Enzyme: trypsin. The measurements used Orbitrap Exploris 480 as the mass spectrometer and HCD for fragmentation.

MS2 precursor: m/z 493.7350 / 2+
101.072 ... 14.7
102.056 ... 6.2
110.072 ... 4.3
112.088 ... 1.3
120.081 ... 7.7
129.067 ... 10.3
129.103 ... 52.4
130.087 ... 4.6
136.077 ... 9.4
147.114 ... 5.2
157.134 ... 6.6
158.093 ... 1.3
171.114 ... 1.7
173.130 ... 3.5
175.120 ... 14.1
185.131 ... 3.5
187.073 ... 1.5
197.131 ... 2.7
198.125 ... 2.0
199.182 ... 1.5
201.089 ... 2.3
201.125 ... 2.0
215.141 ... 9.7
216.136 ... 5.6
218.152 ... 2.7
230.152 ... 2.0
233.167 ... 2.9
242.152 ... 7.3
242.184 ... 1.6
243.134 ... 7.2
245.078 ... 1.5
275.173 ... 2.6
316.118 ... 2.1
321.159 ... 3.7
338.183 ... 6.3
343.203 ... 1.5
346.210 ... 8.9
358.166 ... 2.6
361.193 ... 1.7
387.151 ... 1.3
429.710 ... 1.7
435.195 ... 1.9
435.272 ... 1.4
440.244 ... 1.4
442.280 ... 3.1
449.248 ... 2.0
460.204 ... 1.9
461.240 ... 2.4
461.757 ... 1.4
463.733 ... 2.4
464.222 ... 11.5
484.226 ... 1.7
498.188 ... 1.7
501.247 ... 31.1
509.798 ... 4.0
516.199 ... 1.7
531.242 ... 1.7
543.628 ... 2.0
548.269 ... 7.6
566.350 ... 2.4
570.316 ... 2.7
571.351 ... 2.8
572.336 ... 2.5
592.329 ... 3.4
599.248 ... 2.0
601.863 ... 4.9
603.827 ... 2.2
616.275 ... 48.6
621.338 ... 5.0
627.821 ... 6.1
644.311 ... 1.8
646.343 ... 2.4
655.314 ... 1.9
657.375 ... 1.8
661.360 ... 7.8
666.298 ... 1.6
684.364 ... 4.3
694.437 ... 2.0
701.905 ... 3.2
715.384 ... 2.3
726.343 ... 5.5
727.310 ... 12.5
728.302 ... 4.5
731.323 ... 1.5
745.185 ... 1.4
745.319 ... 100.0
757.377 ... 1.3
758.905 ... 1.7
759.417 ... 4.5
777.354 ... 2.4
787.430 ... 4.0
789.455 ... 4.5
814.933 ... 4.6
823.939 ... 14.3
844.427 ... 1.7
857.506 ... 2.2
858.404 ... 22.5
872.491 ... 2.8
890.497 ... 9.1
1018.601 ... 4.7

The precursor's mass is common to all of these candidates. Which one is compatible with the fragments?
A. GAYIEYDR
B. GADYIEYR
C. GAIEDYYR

Answer: C
Series b and y, matched ions: 4 for A, 5 for B and 9 for C.

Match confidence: 0.99
Peak identities: {"a2": 101.072, "immonium E": 102.056, "immonium R-NH3": 112.088, "b2": 129.067, "immonium Y": 136.077, "internal AI-CO": 157.134, "y1-NH3": 158.093, "y1": 175.120, "internal AI": 185.131, "internal IE-CO": 215.141, "b3": 242.152, "internal IE": 243.134, "internal ED": 245.078, "y2-NH3": 321.159, "y2": 338.183, "internal IED": 358.166, "y6^2": 429.710, "y3-NH3": 484.226, "y3": 501.247, "y4-NH3": 599.248, "y4": 616.275, "y5-H2O": 727.310, "y5-NH3": 728.302, "y5": 745.319, "y6": 858.404}
Probably co-isolated: ISKEDAEALKTKLSDAGAK, 4+, precursor 494.53. Ions: y1 147.114, b2 201.125, y2 218.152, y3 275.173, y4 346.210, y5 461.240, y6 548.269, y7 661.360, y8 789.455, y9 890.497, y10 1018.601